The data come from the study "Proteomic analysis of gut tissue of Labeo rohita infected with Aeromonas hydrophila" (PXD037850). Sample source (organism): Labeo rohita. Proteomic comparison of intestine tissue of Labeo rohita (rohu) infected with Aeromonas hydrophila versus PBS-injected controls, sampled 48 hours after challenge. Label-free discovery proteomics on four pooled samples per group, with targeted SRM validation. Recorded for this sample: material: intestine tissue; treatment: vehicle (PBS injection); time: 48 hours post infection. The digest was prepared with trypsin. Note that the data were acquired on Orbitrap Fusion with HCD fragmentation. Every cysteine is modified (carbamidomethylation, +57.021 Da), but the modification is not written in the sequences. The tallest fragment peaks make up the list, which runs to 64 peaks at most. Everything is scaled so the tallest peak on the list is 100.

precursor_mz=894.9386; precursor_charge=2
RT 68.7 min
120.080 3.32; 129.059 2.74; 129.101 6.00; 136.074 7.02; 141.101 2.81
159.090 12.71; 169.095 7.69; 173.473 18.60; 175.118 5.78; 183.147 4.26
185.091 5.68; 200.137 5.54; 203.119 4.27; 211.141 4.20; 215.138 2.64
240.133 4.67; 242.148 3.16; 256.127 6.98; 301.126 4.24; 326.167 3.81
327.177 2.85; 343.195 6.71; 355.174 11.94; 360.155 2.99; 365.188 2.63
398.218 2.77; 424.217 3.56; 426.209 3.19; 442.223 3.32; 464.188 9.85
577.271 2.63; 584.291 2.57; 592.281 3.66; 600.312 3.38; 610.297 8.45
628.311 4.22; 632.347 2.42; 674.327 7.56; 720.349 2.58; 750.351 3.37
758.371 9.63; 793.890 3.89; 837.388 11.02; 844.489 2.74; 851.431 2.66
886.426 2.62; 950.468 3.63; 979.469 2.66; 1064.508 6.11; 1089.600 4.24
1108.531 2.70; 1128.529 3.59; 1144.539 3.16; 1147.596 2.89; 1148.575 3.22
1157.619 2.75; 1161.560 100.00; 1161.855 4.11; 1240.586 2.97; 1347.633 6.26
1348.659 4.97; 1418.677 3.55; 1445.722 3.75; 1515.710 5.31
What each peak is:
y1	175.118
y7	750.351
y8	837.388
y9	950.468
y10	1064.508
y11	1161.560
y12	1347.633
y12^2	674.327
y13	1418.677
y14	1515.710
y14^2	758.371
y15^2	793.890
b5	442.223
b6	628.311
y11-NH3	1144.539
b2-H2O	185.091
b3-H2O	256.127
b5-H2O	424.217
b6-H2O	610.297
a6	600.312
p-NH3^2	886.426
internal AP-CO	141.101
internal AP	169.095
internal APA	240.133
internal PAW	355.174
internal APAW	426.209
imm W	159.090
Top hit: TTAPAWPNLSTASVCGR (near certain, 99%)
Error: +0.1 ppm
Matched intensity: 62%
Cleavages seen: 10 of 16
Protein's organism: Labeo rohita
Precursor neutral mass: 1787.863 Da